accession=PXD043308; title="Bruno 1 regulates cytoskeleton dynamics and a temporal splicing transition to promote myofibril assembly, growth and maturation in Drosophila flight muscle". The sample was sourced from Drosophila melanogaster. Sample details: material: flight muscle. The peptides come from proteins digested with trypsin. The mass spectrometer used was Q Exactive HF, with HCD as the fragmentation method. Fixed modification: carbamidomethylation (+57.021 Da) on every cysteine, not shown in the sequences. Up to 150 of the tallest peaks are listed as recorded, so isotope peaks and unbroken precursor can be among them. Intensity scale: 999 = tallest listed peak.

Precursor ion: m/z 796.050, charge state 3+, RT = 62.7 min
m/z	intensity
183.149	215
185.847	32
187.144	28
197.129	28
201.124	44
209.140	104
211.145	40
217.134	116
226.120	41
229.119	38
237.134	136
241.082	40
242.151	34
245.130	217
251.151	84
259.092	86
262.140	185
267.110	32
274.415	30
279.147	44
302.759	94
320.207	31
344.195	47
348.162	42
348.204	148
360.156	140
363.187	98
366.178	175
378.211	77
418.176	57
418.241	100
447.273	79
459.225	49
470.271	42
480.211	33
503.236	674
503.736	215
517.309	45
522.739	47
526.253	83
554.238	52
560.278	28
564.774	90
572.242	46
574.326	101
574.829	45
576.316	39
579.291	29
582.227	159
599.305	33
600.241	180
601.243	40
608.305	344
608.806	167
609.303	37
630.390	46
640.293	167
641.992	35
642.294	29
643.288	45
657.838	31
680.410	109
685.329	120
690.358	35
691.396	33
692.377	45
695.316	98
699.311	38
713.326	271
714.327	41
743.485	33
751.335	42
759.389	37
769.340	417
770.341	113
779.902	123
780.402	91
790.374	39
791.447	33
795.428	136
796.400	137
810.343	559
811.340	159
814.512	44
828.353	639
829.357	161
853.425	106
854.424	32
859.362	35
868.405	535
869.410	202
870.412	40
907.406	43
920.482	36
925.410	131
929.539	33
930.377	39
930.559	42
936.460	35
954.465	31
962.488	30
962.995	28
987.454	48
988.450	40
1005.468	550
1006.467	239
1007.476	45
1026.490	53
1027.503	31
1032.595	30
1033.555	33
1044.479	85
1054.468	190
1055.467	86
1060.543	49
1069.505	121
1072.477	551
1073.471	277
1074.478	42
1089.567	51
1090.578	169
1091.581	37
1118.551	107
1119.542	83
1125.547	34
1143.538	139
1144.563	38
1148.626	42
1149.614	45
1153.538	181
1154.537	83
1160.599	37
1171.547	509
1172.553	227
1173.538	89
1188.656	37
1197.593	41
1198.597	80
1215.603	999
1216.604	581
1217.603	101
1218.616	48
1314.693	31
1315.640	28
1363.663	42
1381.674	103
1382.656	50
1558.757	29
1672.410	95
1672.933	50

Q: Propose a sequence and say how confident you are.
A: EGFEHLDPFVPIHVENYTDK
Match probability: 99%
Also possible: none close

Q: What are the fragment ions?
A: 183.149: int PI-CO, 197.129: int VP, 201.124: int LD-CO, 209.140: int HV-CO, 211.145: int PI, 217.134: int PF-CO, 229.119: int LD, 237.134: int HV, 245.130: int PF, 251.151: int HL, 262.140: y2+, 267.110: int EH, 344.195: int PFV, 348.162: b6-H2O++, 348.204: int PIH, 360.156: int DPF, 363.187: y3+, 366.178: int HLD, 447.273: int VPIH, 459.225: int DPFV, 503.236: y8++, 503.736: y8++ M+1, 526.253: y4+, 576.316: int PIHVE, 582.227: b5-H2O+, 599.305: y10-H2O++, 600.241: b5+, 601.243: b5+ M+1, 608.305: y10++, 608.806: y10++ M+1, 609.303: y10++ M+2, 640.293: y5+, 657.838: y11++, 685.329: a6+, 690.358: int PIHVEN, 691.396: int PFVPIH, 695.316: b6-H2O+, 713.326: b6+, 714.327: b6+ M+1, 751.335: y6-H2O+, 769.340: y6+, 770.341: y6+ M+1, 779.902: y13++, 780.402: y13++ M+1, 790.374: parent-NH3+++, 810.343: b7-H2O+, 811.340: b7-H2O+ M+1, 828.353: b7+, 829.357: b7+ M+1, 868.405: y7+, 869.410: y7+ M+1, 870.412: y7+ M+2, 907.406: b8-H2O+, 925.410: b8+, 962.488: y16++, 962.995: y16++ M+1, 987.454: y8-H2O+, 988.450: y8-H2O+ M+1, 1005.468: y8+, 1006.467: y8+ M+1, 1007.476: y8+ M+2, 1044.479: a9+, 1054.468: b9-H2O+, 1055.467: b9-H2O+ M+1, 1072.477: b9+, 1073.471: b9+ M+1, 1074.478: b9+ M+2, 1118.551: y9+, 1153.538: b10-H2O+, 1154.537: b10-H2O+ M+1, 1171.547: b10+, 1172.553: b10+ M+1, 1197.593: y10-H2O+, 1215.603: y10+, 1216.604: y10+ M+1, 1217.603: y10+ M+2, 1218.616: y10+ M+3, 1363.663: b12-H2O+, 1381.674: b12+

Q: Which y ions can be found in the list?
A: y2, y3, y4, y5, y6, y7, y8, y9, y10, y11, y13 and y16.

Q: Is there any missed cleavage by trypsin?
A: None present.

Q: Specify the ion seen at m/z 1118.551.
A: Ion y9+ is the peak at m/z 1118.551: the last 9 residues (IHVENYTDK), charge 1+.

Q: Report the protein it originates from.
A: Small ribosomal subunit protein mS29 (mRpS29, Q9W253), residues 329 to 348.